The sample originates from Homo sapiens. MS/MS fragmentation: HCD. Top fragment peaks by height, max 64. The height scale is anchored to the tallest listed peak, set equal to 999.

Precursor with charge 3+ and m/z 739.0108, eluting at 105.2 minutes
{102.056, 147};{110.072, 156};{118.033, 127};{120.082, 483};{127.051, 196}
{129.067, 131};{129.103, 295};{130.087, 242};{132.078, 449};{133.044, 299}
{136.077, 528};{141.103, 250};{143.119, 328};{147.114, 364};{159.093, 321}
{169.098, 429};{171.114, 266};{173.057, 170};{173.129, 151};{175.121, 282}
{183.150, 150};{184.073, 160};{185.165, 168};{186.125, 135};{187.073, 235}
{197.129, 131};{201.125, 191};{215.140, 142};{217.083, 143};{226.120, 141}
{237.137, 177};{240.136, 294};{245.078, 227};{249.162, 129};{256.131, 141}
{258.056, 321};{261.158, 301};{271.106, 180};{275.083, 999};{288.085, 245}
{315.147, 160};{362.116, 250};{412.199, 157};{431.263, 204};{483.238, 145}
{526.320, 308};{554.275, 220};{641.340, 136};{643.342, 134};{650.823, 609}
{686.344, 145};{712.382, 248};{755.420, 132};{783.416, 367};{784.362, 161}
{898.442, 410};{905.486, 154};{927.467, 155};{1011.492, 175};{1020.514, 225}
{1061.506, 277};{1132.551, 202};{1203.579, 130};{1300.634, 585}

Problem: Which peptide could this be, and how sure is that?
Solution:
  NC[Carbamidomethyl]SPAWGAAPAAYDAADTHLR, probability 0.99

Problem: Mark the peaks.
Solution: y1 175.121, y4 526.320, y5 641.340, y6 712.382, y7 783.416, y8 898.442, y9 1061.506, y10 1132.551, y11 1203.579, y12 1300.634, y12++ 650.823, y13++ 686.344, y18++ 927.467, b2 275.083, b3 362.116, b2-NH3 258.056, AAP internal 240.136, SPA internal 256.131, AWG internal 315.147, PAWG internal 412.199, PAWGA internal 483.238, PAWGAA internal 554.275, imm. H 110.072, imm. C(cam) 133.044, imm. Y 136.077, imm. W 159.093

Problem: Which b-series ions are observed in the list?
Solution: b2 and b3.

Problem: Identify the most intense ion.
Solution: m/z 275.083 is labelled b2, which refers to the first 2 residues (NC), charge 1+.

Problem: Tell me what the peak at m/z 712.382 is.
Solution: Ion y6 is the peak at m/z 712.382: the last 6 residues (ADTHLR), charge 1+.

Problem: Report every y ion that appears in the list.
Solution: y1, y4, y5, y6, y7, y8, y9, y10, y11, y12, y13 and y18.